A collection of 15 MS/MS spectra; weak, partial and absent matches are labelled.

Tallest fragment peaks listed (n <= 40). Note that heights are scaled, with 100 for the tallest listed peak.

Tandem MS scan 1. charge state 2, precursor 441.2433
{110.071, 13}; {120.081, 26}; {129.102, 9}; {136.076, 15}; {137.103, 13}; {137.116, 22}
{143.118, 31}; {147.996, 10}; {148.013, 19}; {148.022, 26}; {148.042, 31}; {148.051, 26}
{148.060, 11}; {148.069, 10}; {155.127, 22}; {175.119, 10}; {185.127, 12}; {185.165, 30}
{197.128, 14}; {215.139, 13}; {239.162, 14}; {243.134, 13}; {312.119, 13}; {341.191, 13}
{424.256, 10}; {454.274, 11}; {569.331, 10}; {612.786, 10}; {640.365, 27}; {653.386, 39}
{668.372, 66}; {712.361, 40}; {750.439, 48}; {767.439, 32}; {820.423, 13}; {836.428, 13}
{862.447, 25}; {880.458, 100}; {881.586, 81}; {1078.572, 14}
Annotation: 155.127 is y1 +K[Label:13C(6)15N(2)] | 653.386 is y5 | 750.439 is y6 +P | 137.116 is y1-H2O | 110.071 is Imm-H | 120.081 is Imm-F
Top hit: MPHLFTK[Label:13C(6)15N(2)] (low, 55%)
Precursor neutral mass: 880.472 Da

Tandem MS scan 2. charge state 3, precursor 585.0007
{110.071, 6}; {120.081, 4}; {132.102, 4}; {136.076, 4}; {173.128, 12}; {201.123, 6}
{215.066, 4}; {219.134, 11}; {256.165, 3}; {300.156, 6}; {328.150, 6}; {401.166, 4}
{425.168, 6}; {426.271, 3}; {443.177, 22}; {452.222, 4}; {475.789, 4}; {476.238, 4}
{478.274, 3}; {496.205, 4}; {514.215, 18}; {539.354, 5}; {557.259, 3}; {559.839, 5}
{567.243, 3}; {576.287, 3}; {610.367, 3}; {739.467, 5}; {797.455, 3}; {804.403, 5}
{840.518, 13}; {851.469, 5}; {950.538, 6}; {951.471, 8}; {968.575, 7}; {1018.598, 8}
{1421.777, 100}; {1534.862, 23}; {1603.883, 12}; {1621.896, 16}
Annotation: 132.102 is y1 +L | 219.134 is y2 +S | 559.839 is b10++ | 610.367 is b11++ +T | 1421.777 is b13 +SD | 1534.862 is b14 +L | 1621.896 is b15 +S | 201.123 is y2-H2O | 1603.883 is b15-H2O
Top hit: R[Label:13C(6)15N(4)]R[Label:13C(6)15N(4)]PPGPPLQVTSDLSL (medium, 65%)
Precursor neutral mass: 1751.980 Da

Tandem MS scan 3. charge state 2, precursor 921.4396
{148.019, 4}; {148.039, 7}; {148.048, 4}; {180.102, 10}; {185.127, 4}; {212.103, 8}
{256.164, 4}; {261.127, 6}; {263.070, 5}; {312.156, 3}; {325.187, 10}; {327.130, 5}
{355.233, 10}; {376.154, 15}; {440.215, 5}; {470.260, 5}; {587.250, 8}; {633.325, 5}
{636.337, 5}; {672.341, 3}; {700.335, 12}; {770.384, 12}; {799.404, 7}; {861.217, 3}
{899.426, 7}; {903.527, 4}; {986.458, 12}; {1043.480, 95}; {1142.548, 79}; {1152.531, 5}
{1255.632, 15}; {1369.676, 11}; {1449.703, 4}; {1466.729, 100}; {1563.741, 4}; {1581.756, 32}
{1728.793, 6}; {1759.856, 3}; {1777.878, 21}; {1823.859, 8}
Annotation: 185.127 is y1 +R[Label:13C(6)15N(4)] | 256.164 is y2 +A | 355.233 is y3 +V | 470.260 is y4 +D | 633.325 is y5 +Y | 770.384 is y6 +H | 899.426 is y7 +E | 986.458 is y8 +S | 1043.480 is y9 +G | 1142.548 is y10 +V | 1255.632 is y11 +I | 1369.676 is y12 +N | 1466.729 is y13 +P | 1581.756 is y14 +D | 1728.793 is y15 +M[Oxidation] | 261.127 is b2 +IM[Oxidation] | 376.154 is b3 +D | 587.250 is b5 +PN | 700.335 is b6 +I | 799.404 is b7 +V | 1449.703 is y13-NH3 | 1563.741 is y14-H2O | 312.156 is b3-CH4SO | 636.337 is b6-CH4SO | 672.341 is a6 | 212.103 is internal PN | 263.070 is internal M[Oxidation]D | 325.187 is internal PNI | 327.130 is internal DPN | 440.215 is internal DPNI
Top hit: IM[Oxidation]DPNIVGSEHYDVAR[Label:13C(6)15N(4)] (high, 99%)
Molecular formula: C72[13C]6H122N18[15N]4O27S; Precursor neutral mass: 1840.865 Da; Order not fixed by the main ion series: none

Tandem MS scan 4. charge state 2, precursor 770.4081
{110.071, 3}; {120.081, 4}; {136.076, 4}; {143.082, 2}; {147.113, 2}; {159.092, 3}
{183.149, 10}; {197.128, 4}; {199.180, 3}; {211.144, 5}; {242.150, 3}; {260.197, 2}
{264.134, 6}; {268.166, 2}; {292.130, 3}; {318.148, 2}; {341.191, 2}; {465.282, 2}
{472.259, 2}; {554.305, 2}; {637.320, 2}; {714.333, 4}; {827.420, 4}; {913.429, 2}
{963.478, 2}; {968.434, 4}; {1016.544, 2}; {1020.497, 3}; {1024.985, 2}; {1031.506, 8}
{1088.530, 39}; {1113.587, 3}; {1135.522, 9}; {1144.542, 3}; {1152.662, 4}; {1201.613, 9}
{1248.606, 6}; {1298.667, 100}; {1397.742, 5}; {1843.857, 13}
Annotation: 341.191 is y3 +ADK[Label:13C(6)15N(2)] | 554.305 is y5 +NV | 714.333 is y6 +C[Carbamidomethyl] | 827.420 is y7 +L | 1031.506 is y9 +GF | 1088.530 is y10 +G | 1201.613 is y11 +L | 1298.667 is y12 +P | 1397.742 is y13 +V | 143.082 is b2 +AA | 242.150 is b3 +V | 183.149 is internal PL-CO | 197.128 is internal VP | 211.144 is internal PL | 268.166 is internal AVP | 472.259 is internal PLGGF | 120.081 is Imm-F
Top hit: AAVPLGGFLC[Carbamidomethyl]NVADK[Label:13C(6)15N(2)] (high, 99%)
Molecular formula: C62[13C]6H110N16[15N]2O20S; Precursor neutral mass: 1538.802 Da; Order not fixed by the main ion series: G7-F8, N11-V12, A13-K15

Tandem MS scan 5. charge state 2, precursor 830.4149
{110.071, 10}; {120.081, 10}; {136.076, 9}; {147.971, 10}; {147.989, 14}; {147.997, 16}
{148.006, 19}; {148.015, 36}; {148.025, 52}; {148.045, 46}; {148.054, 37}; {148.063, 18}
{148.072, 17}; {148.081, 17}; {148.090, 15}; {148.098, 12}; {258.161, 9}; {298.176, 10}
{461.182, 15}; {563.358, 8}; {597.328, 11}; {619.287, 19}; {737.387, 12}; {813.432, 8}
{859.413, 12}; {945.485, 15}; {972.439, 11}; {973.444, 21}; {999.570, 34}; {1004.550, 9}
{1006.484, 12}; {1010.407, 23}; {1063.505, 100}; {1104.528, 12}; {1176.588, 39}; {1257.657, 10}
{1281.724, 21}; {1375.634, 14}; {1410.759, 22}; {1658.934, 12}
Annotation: 859.413 is y8 | 1006.484 is y9 +F | 1063.505 is y10 +G | 1176.588 is y11 +L | 737.387 is y14++ +PSL | 597.328 is b6 | 298.176 is internal PSL | 120.081 is Imm-F
Top hit: ADPSLLGFSVNASSER[Label:13C(6)15N(4)] (fairly high, 90%)
Molecular formula: C64[13C]6H112N16[15N]4O26; Precursor neutral mass: 1658.815 Da; Order not fixed by the main ion series: A1-D2, P3-L5, S9-R16

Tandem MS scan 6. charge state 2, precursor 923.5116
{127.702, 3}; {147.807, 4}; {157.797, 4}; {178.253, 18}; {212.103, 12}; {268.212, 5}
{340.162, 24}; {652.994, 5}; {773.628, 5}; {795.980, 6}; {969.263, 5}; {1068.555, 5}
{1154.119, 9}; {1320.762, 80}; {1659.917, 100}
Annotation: 268.212 is y2 +LK[Label:13C(6)15N(2)] | 1320.762 is y12 | 1659.917 is y15 +PNQ | 212.103 is internal PN | 340.162 is internal PNQ
Top hit: SVPNQPSTNEILQAVLK[Label:13C(6)15N(2)] (low, 60%)
Precursor neutral mass: 1845.009 Da

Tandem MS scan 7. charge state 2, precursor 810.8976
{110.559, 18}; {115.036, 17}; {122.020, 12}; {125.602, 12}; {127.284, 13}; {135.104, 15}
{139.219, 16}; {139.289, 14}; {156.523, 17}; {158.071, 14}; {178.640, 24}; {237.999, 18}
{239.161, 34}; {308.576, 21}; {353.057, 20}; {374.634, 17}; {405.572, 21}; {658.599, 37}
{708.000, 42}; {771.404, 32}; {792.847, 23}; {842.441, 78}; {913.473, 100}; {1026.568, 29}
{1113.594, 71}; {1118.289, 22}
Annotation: 771.404 is y6 | 842.441 is y7 +A | 913.473 is y8 +A | 1026.568 is y9 +L | 1113.594 is y10 +S
Top hit: ETYNSLAAWLTDAR[Label:13C(6)15N(4)] (fairly high, 90%)
Molecular formula: C65[13C]6H107N15[15N]4O24; Precursor neutral mass: 1619.781 Da; Order not fixed by the main ion series: E1-N4, W9-R14

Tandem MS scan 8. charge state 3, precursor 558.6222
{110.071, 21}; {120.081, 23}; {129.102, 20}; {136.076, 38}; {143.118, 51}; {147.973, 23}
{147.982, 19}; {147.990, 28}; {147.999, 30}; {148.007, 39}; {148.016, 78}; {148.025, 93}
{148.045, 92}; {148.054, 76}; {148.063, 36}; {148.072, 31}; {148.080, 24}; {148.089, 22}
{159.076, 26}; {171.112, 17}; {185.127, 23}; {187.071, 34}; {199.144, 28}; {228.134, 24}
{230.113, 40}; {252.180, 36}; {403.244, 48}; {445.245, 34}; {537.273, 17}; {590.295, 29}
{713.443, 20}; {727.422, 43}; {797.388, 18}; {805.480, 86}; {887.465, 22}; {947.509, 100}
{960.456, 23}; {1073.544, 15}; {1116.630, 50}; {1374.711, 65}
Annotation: 185.127 is y1 +R[Label:13C(6)15N(4)] | 445.245 is y3 +PY | 797.388 is y6 +NTH | 960.456 is y7 +Y | 1073.544 is y8 +L | 537.273 is y8++ | 1374.711 is y11 +STL | 187.071 is b2 +GE | 159.076 is a2 | 110.071 is Imm-H | 136.076 is Imm-Y
Top hit: GELSTLLYNTHPYR[Label:13C(6)15N(4)] (high, 99%)
Molecular formula: C69[13C]6H114N16[15N]4O23; Precursor neutral mass: 1672.845 Da; Order not fixed by the main ion series: G1-E2, S4-L6, N9-H11, P12-Y13

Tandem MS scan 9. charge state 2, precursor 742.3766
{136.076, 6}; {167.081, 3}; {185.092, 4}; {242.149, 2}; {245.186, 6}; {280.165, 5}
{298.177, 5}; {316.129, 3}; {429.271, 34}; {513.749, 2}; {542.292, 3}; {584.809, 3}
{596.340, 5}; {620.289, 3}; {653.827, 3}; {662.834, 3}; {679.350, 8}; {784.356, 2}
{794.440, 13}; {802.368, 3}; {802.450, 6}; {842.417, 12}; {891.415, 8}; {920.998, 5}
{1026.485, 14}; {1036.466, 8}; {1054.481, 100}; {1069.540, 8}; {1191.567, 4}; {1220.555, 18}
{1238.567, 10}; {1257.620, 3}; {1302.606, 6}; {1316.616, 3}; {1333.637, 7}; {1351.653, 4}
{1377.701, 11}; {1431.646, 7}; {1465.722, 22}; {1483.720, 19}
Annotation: 242.149 is y2 +GR[Label:13C(6)15N(4)] | 542.292 is y6 | 679.350 is y7 +H | 842.417 is y8 +Y | 1069.540 is y10 +NL | 584.809 is y11++ +V | 316.129 is b2 +EW | 136.076 is Imm-Y
Top hit: EWVNLYHSAAAGR[Label:13C(6)15N(4)] (medium, 70%)
Precursor neutral mass: 1482.739 Da

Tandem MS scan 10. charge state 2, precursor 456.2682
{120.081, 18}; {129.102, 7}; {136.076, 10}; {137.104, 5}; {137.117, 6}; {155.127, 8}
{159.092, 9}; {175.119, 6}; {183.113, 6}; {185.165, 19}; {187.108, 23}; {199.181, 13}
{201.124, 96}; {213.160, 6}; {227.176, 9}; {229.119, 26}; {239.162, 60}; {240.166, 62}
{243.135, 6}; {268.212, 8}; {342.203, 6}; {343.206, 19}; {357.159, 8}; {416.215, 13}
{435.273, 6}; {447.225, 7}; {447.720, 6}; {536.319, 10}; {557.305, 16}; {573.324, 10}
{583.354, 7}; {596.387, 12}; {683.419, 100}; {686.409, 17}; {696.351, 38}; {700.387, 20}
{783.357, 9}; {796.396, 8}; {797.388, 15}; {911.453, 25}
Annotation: 155.127 is y1 +K[Label:13C(6)15N(2)] | 268.212 is y2 +L | 596.387 is y5 +SQL | 683.419 is y6 +S | 229.119 is b2 +DL | 137.117 is y1-H2O | 201.124 is a2 | 416.215 is internal LSSQ
Top hit: DLSSQLLK[Label:13C(6)15N(2)] (high, 98%)
Molecular formula: C33[13C]6H70N8[15N]2O14; Precursor neutral mass: 910.522 Da; Order not fixed by the main ion series: D1-L2, S4-L6

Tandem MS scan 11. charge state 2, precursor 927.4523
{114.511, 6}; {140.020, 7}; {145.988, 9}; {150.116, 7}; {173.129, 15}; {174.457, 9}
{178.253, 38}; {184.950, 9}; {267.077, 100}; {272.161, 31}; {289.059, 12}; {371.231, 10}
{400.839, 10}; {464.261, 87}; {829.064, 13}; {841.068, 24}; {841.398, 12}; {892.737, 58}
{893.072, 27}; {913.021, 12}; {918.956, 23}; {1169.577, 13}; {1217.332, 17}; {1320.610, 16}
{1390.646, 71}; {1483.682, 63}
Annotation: 464.261 is y4 | 1320.610 is y11 | 1483.682 is y12 +Y | 272.161 is b3 +SIA | 371.231 is b4 +V | 1390.646 is b12 | 841.398 is b15-H2O++ | 173.129 is a2
Top hit: SIAVYYDNPHMVPPDK[Label:13C(6)15N(2)] (fairly high, 85%)
Molecular formula: C78[13C]6H124N18[15N]2O25S; Precursor neutral mass: 1852.890 Da; Order not fixed by the main ion series: S1-A3, Y6-V12, P13-K16

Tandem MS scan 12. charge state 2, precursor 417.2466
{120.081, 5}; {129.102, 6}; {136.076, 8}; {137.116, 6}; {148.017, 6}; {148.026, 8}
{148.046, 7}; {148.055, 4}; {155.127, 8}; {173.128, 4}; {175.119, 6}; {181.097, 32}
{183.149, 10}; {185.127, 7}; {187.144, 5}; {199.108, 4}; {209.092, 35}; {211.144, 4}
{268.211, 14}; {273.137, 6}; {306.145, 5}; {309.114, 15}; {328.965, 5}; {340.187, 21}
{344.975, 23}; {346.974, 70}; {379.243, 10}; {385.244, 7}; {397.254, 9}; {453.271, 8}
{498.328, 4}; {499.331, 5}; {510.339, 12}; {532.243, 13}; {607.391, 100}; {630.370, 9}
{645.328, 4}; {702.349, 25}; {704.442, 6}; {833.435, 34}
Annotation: 155.127 is y1 +K[Label:13C(6)15N(2)] | 268.211 is y2 +L | 397.254 is y3 +E | 510.339 is y4 +L | 607.391 is y5 +P | 704.442 is y6 +P | 137.116 is y1-H2O | 379.243 is y3-H2O | 209.092 is b2-H2O | 306.145 is b3-H2O | 199.108 is a2 | 340.187 is internal PLE | 453.271 is internal PLEL
Top hit: EPPLELK[Label:13C(6)15N(2)] (high, 99%)
Molecular formula: C32[13C]6H64N6[15N]2O12; Precursor neutral mass: 832.479 Da; Order not fixed by the main ion series: none

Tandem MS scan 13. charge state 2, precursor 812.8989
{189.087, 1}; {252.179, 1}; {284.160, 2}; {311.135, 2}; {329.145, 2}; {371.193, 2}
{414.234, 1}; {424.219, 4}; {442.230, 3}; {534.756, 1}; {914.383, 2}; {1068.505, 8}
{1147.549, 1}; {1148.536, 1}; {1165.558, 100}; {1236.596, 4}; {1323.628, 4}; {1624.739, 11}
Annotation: 252.179 is y2 +PK[Label:13C(6)15N(2)] | 1068.505 is y10 | 534.756 is y10++ | 1165.558 is y11 +P | 1236.596 is y12 +A | 1323.628 is y13 +S | 189.087 is b2 +TS | 1147.549 is y11-H2O | 1148.536 is y11-NH3 | 284.160 is b3-H2O | 371.193 is b4-H2O | 442.230 is b5-H2O
Top hit: TSLSAPPNSSSTENPK[Label:13C(6)15N(2)] (fairly high, 90%)
Molecular formula: C60[13C]6H109N17[15N]2O28; Precursor neutral mass: 1623.783 Da; Order not fixed by the main ion series: T1-S2, P7-N14, P15-K16

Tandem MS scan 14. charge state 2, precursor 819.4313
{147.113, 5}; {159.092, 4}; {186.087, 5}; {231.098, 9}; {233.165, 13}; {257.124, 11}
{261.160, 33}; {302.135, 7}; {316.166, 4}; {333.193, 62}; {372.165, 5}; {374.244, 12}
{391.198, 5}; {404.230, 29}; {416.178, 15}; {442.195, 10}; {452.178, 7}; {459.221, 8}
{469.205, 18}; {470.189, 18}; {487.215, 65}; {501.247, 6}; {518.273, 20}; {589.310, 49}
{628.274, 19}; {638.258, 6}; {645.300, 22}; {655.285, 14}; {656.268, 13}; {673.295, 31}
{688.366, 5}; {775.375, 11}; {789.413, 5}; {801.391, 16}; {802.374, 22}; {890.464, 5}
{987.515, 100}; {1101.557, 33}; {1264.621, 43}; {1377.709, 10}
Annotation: 688.366 is y6 | 789.413 is y7 +T | 890.464 is y8 +T | 987.515 is y9 +P | 1101.557 is y10 +N | 1264.621 is y11 +Y | 1377.709 is y12 +I | 261.160 is b2 +LF | 374.244 is b3 +I | 233.165 is a2 | 391.198 is internal IYN
Top hit: LFIYNPTTGEFLGR[Label:13C(6)15N(4)] (high, 99%)
Molecular formula: C71[13C]6H114N14[15N]4O21; Precursor neutral mass: 1636.848 Da; Order not fixed by the main ion series: L1-F2, G9-R14

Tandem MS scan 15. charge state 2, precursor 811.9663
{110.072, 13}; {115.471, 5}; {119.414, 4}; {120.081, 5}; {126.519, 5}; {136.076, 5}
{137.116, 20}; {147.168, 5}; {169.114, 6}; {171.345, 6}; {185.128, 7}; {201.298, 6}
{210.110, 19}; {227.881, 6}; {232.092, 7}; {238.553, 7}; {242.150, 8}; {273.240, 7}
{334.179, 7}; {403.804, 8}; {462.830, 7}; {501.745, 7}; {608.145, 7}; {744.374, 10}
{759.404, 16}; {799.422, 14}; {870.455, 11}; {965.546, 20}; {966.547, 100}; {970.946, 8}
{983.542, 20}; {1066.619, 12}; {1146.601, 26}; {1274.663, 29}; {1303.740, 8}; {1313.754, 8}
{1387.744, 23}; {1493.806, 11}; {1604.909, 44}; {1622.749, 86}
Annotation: 799.422 is y7 | 870.455 is y8 +A | 983.542 is y9 +L | 1146.601 is y10 +Y | 1274.663 is y11 +Q | 1387.744 is y12 +I | 137.116 is y1-H2O | 110.072 is Imm-H | 136.076 is Imm-Y
Top hit: K[Label:13C(6)15N(2)]VIQYLAYVASSHK[Label:13C(6)15N(2)] (fairly high, 90%)
Molecular formula: C63[13C]12H119N15[15N]4O20; Precursor neutral mass: 1621.918 Da; Order not fixed by the main ion series: K1-V2, Y8-K14

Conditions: The sample was obtained from Homo sapiens. The study identifies proteins that interact with PD-1 in Jurkat T cells expressing Twin-Strep-tagged PD-1 after contact with SILAC heavy-labelled Raji B cells, expressing or lacking PD-L1, that present the superantigen SEE. Cells were analysed before stimulation and after 2 min of stimulation, in three independent replicates. Jurkat-PD-1-OST cells mixed with SILAC heavy (Lys8/Arg10) Raji cells plus SEE, lysed in n-dodecyl-β-maltoside, Strep-Tactin affinity purification, trypsin digestion; Orbitrap Fusion Lumos HCD data-dependent acquisition. The proteins underwent trypsin digestion. The mass spectrometer used for acquisition was Orbitrap Fusion Lumos. Peaks come from MaxQuant's processed lists, in which most multiply charged fragments are given as 1+.